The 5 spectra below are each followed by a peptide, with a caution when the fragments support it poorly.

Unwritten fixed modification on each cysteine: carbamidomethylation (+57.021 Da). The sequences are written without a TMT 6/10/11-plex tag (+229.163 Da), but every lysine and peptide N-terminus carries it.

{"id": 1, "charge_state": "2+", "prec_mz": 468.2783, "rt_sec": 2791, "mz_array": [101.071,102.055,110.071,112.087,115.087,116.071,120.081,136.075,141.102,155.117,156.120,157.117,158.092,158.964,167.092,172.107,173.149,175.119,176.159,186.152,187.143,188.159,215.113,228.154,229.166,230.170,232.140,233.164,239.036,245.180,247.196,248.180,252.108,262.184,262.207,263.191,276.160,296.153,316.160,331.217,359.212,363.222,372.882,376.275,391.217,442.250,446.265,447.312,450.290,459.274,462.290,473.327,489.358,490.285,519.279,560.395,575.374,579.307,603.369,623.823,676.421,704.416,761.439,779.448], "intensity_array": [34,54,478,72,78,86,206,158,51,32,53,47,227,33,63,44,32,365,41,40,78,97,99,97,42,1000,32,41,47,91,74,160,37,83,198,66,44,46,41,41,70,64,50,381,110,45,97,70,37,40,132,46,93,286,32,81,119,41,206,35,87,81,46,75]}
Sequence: no reliable match

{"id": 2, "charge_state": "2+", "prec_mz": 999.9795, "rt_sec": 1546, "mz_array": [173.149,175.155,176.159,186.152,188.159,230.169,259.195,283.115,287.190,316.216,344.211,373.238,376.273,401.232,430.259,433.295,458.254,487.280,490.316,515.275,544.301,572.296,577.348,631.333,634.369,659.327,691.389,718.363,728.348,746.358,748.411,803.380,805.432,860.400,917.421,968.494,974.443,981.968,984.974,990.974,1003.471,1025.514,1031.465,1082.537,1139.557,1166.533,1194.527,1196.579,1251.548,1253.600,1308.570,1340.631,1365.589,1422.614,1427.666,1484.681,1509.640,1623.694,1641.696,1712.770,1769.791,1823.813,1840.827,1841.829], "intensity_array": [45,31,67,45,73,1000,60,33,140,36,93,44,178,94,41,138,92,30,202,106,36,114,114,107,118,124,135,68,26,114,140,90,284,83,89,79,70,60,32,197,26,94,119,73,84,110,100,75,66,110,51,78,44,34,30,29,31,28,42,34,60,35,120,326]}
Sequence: unassigned

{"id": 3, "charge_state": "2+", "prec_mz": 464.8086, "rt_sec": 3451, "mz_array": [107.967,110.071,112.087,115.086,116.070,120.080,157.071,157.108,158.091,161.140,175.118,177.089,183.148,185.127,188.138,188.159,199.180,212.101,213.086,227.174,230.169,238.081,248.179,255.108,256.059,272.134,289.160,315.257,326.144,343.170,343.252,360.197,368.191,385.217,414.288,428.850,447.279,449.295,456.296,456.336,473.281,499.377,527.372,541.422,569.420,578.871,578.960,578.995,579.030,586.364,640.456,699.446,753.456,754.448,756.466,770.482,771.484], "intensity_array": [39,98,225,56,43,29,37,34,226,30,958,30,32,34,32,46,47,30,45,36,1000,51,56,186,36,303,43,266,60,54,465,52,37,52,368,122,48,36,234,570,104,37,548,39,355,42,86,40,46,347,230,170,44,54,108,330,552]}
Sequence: unknown

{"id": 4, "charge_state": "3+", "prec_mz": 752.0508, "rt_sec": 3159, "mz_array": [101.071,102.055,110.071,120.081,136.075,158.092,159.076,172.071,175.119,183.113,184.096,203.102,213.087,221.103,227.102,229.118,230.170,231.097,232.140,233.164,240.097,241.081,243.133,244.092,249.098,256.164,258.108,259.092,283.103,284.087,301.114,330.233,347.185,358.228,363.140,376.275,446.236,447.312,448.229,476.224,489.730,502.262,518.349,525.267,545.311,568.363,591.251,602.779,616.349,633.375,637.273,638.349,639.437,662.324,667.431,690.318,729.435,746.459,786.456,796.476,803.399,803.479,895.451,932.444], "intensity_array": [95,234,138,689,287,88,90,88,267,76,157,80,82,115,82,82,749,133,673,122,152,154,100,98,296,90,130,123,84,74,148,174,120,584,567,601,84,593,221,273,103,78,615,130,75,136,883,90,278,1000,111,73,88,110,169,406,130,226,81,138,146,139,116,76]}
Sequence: no confident match

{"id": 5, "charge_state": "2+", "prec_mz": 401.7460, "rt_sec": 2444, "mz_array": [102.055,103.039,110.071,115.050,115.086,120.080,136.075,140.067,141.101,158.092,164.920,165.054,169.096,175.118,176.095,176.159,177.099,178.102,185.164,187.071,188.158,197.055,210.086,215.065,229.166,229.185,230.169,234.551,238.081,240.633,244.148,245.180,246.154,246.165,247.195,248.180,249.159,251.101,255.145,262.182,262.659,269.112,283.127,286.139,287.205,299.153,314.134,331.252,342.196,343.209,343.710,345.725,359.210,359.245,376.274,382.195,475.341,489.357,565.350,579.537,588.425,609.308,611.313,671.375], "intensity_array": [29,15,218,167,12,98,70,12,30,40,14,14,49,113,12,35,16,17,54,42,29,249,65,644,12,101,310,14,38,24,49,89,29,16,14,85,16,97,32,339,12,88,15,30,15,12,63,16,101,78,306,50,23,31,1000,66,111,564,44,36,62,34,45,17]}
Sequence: no peptide assigned

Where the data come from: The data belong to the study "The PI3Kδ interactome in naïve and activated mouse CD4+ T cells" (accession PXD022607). The sample was taken from Mus musculus. The sample: material: CD4+ T cell blasts; extract: streptavidin affinity purification; mixed: p110δ-AviTag vs control pull-down, unstimulated vs TCR-stimulated. Peptides were generated by digestion with trypsin. Spectra from Q Exactive Plus, fragmentation method HCD.